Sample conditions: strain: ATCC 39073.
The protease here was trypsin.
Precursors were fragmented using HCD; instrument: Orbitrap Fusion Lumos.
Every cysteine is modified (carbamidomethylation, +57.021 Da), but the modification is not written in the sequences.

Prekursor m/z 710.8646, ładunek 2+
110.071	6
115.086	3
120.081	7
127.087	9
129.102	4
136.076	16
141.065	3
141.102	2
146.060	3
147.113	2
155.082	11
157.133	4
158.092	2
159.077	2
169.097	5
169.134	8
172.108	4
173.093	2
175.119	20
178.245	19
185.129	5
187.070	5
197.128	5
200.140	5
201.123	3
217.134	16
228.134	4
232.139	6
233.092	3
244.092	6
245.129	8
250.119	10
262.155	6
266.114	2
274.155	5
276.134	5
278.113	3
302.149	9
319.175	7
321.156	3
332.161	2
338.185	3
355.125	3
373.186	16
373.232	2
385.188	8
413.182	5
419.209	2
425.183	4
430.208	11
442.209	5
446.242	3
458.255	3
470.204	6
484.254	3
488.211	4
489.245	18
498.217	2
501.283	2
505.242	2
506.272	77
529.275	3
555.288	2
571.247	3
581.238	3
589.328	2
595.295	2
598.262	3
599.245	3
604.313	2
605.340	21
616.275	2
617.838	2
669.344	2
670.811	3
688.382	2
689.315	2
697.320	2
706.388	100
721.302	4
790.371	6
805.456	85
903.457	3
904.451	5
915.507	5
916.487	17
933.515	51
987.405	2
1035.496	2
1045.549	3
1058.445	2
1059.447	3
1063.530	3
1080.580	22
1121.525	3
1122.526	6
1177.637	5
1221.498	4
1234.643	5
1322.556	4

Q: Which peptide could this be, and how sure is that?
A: GEGPFQVTVPAYR
Reliability: near certain, 99%
Not ruled out: none found

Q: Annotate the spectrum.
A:
m/z 175.119: y1
m/z 338.185: y2
m/z 506.272: y4
m/z 605.340: y5
m/z 706.388: y6
m/z 805.456: y7
m/z 933.515: y8
m/z 1080.580: y9
m/z 1177.637: y10
m/z 589.328: y10++
m/z 1234.643: y11
m/z 617.838: y11++
m/z 187.070: b2
m/z 244.092: b3
m/z 488.211: b5
m/z 616.275: b6
m/z 158.092: y1-NH3
m/z 321.156: y2-NH3
m/z 489.245: y4-NH3
m/z 688.382: y6-H2O
m/z 915.507: y8-H2O
m/z 916.487: y8-NH3
m/z 458.255: y8-H2O++
m/z 470.204: b5-H2O
m/z 598.262: b6-H2O
m/z 599.245: b6-NH3
m/z 697.320: b7-H2O
m/z 159.077: a2
m/z 127.087: internal-GP-CO
m/z 141.102: internal-PA-CO
m/z 155.082: internal-GP
m/z 169.097: internal-PA
m/z 169.134: internal-VP-CO
m/z 197.128: internal-VP
m/z 200.140: internal-QV-CO
m/z 201.123: internal-VT
m/z 217.134: internal-PF-CO
m/z 228.134: internal-QV
m/z 245.129: internal-PF
m/z 276.134: internal-FQ
m/z 302.149: internal-GPF
m/z 332.161: internal-PAY
m/z 373.186: internal-PFQ
m/z 430.208: internal-GPFQ
m/z 120.081: immonium F
m/z 136.076: immonium Y

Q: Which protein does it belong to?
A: Phenylalanine--tRNA ligase beta subunit (pheT, Q2RHN8), residues 444 to 456 (other genes whose proteins hold it: 2).

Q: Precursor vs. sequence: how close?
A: Calculated m/z: 710.8646; error: 0.0 ppm.

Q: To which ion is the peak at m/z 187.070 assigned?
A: The peak at m/z 187.070 comes from b2, that is, the first 2 residues (GE), charge 1+.

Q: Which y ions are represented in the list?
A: y1, y2, y4, y5, y6, y7, y8, y9, y10 and y11.